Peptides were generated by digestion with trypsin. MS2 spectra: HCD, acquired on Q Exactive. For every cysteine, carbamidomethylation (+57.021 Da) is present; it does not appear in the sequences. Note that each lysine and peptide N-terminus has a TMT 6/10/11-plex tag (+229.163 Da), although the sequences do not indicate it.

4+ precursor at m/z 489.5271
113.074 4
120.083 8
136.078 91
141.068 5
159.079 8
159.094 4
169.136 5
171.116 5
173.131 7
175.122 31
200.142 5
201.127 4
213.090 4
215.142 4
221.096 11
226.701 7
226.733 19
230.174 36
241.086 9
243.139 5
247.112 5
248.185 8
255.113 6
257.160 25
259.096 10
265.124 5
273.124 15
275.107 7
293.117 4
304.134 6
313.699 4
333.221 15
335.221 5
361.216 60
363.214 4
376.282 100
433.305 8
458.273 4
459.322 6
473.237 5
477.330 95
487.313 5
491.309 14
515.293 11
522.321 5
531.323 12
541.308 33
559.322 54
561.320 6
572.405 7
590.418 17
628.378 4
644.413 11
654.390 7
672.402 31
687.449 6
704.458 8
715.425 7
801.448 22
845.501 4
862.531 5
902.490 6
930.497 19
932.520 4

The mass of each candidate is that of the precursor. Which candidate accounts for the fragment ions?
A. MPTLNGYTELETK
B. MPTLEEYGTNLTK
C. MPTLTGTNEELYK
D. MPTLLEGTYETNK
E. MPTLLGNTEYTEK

Answer: B
Matching the b and y ions to the spectrum gives 6 for A, 11 for B, 5 for C, 5 for D and 5 for E.

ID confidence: 99%
Matched peaks:
* 376.282 = y1+ +K
* 477.330 = y2+ +T
* 590.418 = y3+ +L
* 704.458 = y4+ +N
* 862.531 = y6+ +GT
* 361.216 = b1+ +M
* 458.273 = b2+ +P
* 559.322 = b3+ +T
* 672.402 = b4+ +L
* 801.448 = b5+ +E
* 930.497 = b6+ +E
* 459.322 = y2-H2O+
* 572.405 = y3-H2O+
* 845.501 = y6-NH3+
* 541.308 = b3-H2O+
* 654.390 = b4-H2O+
* 333.221 = a1+
* 531.323 = a3+
* 644.413 = a4+
* 902.490 = a6+
* 141.068 = GT-H2O internal
* 159.079 = GT internal
* 215.142 = TL internal
* 221.096 = YG internal
* 241.086 = EE-H2O internal
* 243.139 = LE internal
* 255.113 = GTN-H2O internal
* 259.096 = EE internal
* 265.124 = EY-CO internal
* 273.124 = GTN internal
* 275.107 = EY-H2O internal
* 293.117 = EY internal
* 473.237 = TLEE internal
* 136.078 = Y immonium
* 230.174 = cleaved tag